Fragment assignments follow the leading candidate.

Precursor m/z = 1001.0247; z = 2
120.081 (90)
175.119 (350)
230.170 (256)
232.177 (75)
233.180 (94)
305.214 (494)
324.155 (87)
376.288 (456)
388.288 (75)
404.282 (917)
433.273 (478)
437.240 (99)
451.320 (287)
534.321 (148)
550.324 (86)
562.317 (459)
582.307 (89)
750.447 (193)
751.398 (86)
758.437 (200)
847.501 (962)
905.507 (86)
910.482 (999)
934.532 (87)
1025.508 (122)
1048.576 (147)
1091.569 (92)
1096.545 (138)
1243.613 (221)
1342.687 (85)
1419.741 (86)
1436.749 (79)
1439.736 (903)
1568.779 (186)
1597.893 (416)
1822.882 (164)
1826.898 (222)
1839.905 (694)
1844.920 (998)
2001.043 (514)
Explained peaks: 120.081: F immonium | 175.119: y1 | 305.214: cleaved tag | 433.273: b1 | 534.321: a2 | 562.317: b2 | 582.307: y4 | 758.437: b4 | 905.507: b5 | 910.482: y7 | 1025.508: y8 | 1091.569: b7 | 1096.545: y9 | 1243.613: y10 | 1342.687: y11 | 1419.741: b10 | 1439.736: y12 | 1568.779: y13 | 2001.043: parent
Proposed peptide: [TMTpro]-QEPVFADTNIYMLR
Match probability: 99%
Precursor mass error: -0.7 ppm; Share of listed intensity explained: 47%; Source protein: Histone-lysine N-methyltransferase SMYD1 (SMYD1, Q8NB12); Location: 339-352; Organism: Homo sapiens; Measured neutral mass: 2000.035 Da; Residues the ladder does not order: T8-I10, Y11-L13

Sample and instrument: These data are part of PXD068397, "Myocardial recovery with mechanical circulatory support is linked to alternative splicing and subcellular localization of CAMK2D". Origin (species): Homo sapiens. The digest was prepared with trypsin. Run on Q Exactive HF-X. Multiply charged fragments may be listed at their singly charged m/z, since the data were charge-deconvoluted.